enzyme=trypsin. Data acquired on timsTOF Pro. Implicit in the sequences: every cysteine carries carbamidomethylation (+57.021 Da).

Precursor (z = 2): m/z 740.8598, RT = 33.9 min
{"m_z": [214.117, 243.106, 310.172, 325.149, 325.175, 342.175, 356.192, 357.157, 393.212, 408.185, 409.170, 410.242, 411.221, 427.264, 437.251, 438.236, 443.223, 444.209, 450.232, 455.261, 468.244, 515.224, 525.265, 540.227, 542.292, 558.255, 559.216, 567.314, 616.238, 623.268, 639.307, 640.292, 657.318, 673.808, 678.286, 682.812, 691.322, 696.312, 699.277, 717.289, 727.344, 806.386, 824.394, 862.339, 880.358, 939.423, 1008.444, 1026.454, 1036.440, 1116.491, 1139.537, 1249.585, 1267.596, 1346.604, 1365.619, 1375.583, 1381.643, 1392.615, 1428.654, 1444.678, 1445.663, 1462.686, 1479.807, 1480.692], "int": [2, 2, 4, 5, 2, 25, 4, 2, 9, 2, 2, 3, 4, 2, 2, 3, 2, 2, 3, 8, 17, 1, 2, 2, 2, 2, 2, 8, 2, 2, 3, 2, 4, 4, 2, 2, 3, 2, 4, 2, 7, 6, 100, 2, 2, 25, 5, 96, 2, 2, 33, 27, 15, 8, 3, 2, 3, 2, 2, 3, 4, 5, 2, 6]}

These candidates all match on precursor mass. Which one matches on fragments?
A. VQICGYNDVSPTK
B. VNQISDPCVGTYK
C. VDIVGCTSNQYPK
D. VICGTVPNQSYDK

The answer is B. Count the b and y ions that match: 2 for A, 17 for B, 2 for C and 3 for D.

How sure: 99%
Assigned peaks:
y2 310.172
y3 411.221
y4 468.244
y5 567.314
y6 727.344
y7 824.394
y8 939.423
y9 1026.454
y10 1139.537
y11 1267.596
y12 1381.643
y12²⁺ 691.322
b2 214.117
b3 342.175
b4 455.261
b5 542.292
b6 657.318
y3-H2O 393.212
y4-H2O 450.232
y7-H2O 806.386
y9-H2O 1008.444
y11-H2O 1249.585
y12-NH3²⁺ 682.812
b3-NH3 325.149
b4-H2O 437.251
b4-NH3 438.236
b5-NH3 525.265
b6-H2O 639.307
b6-NH3 640.292
a4 427.264
int NQI 356.192
int PCV 357.157
int NQIS 443.223
int QISD 444.209
int PCVGT 515.224
int PCVGTY 678.286